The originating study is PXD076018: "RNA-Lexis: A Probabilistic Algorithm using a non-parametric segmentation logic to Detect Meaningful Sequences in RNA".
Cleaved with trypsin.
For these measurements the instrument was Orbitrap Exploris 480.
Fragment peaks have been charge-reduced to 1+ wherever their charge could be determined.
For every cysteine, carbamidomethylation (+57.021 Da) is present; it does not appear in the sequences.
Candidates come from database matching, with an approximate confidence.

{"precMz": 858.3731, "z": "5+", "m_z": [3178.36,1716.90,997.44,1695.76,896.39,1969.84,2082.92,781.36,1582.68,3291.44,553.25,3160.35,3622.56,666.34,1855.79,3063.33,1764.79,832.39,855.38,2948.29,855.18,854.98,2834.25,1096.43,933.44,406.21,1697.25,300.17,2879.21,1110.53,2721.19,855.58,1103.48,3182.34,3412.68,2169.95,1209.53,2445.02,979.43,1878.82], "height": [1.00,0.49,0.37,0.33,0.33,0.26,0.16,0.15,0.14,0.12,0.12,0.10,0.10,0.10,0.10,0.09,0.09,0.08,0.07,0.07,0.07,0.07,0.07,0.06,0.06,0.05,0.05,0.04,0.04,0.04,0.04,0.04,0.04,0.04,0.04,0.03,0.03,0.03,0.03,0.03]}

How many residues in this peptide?
Number of residues: 35.

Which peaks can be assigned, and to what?
406.21 y3+ +CVK | 553.25 y4+ +M[+15.9949] | 666.34 y5+ +I | 781.36 y6+ +D | 896.39 y7+ +D | 997.44 y8+ +T | 1110.53 y9+ +L | 1103.48 y18++ | 300.17 b2+ +IW | 1582.68 b13+ | 1695.76 b14+ +I | 1855.79 b15+ +C | 1969.84 b16+ +N | 2082.92 b17+ +I | 2169.95 b18+ +S | 2445.02 b20+ +CD | 2948.29 b24+ | 3063.33 b25+ +D | 3178.36 b26+ +D | 3291.44 b27+ +L | 3622.56 b30+ +TDD | 832.39 y7-CH4SO+ | 933.44 y8-CH4SO+ | 979.43 y8-H2O+ | 3160.35 b26-H2O+ | 854.98 p-NH3^5 | 855.18 p-NH3^5 isotope | 855.38 p-NH3^5 2nd isotope | 855.58 p-NH3^5 3rd isotope

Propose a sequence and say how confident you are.
IWCKDDQNPHSSNICNISCDKFLDDDLTDDIM[+15.9949]CVK, high

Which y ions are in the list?
y3, y4, y5, y6, y7, y8, y9 and y18.

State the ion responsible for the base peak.
m/z 3178.36 = b26+; the first 26 residues (IWCKDDQNPHSSNICNISCDKFLDDD), charge 1+.

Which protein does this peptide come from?
Alpha-lactalbumin (LALBA, P00711, Bos taurus), residues 78 to 112.